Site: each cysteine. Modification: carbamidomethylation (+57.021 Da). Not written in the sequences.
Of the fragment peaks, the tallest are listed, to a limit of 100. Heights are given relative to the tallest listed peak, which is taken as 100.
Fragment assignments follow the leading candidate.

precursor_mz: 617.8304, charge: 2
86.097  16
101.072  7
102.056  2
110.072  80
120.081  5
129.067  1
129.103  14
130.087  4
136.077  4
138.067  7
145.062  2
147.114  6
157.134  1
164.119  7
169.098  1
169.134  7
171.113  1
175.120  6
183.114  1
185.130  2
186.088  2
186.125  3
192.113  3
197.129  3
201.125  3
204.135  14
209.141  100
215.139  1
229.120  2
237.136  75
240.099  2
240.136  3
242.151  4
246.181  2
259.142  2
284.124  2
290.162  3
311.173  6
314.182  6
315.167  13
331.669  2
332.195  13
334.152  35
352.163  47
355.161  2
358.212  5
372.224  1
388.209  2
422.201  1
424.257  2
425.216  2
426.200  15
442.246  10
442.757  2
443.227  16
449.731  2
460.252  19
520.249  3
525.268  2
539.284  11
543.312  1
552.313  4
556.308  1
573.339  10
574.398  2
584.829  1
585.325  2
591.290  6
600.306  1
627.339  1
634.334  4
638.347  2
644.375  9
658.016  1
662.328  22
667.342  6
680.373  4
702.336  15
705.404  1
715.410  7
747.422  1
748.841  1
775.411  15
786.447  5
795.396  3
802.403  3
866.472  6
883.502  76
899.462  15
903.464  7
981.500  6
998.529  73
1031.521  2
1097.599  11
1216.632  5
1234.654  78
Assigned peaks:
* 86.097 = Imm-L/I
* 101.072 = Imm-Q
* 110.072 = Imm-H
* 129.103 = y(1)-H2O+
* 130.087 = y(1)-NH3+
* 147.114 = y(1)+
* 157.134 = int. AI-CO
* 169.098 = int. PA
* 185.130 = int. AI
* 186.088 = int. QG
* 186.125 = y(2)-H2O+
* 204.135 = y(2)+
* 209.141 = a(2)+
* 237.136 = b(2)+
* 240.136 = int. PAA
* 242.151 = int. IQ
* 284.124 = int. DPA
* 311.173 = int. PAAA
* 314.182 = y(6)-NH3++
* 315.167 = y(3)-NH3+
* 331.669 = b(7)++
* 332.195 = y(3)+
* 334.152 = b(3)-H2O+
* 352.163 = b(3)+
* 355.161 = int. DPAA
* 358.212 = y(7)++
* 388.209 = b(8)++
* 424.257 = int. PAAAI
* 443.227 = y(4)-NH3+
* 460.252 = y(4)+
* 520.249 = b(5)+
* 552.313 = int. PAAAIQ
* 556.308 = y(5)-NH3+
* 573.339 = y(5)+
* 591.290 = b(6)+
* 627.339 = y(6)-NH3+
* 634.334 = a(7)+
* 644.375 = y(6)+
* 662.328 = b(7)+
* 715.410 = y(7)+
* 747.422 = a(8)+
* 775.411 = b(8)+
* 786.447 = y(8)+
* 866.472 = y(9)-NH3+
* 883.502 = y(9)+
* 903.464 = b(9)+
* 981.500 = y(10)-NH3+
* 998.529 = y(10)+
* 1031.521 = b(10)+
* 1097.599 = y(11)+
* 1234.654 = prec+
Possible peptides: {"HVDPAAAIQQGK": "99%"}
Mods: none; Chemical formula: C53H87N17O17; Precursor mass error: -0.3 ppm; Share of listed intensity explained: 83%; Backbone bonds with an ion: 11 of 11; Neutral mass: 1233.646 Da; Stretches of unproven order: none

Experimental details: The sample derives from Enterobacter cloacae. Experimental condition: strain: ATCC 23355; material: cell lysate; extract: streptavidin enrichment of click-labelled proteins. Digestion of the proteins employed trypsin. Measured on Q Exactive Plus. Where isotope peaks gave a fragment's charge, it was converted to its singly charged m/z.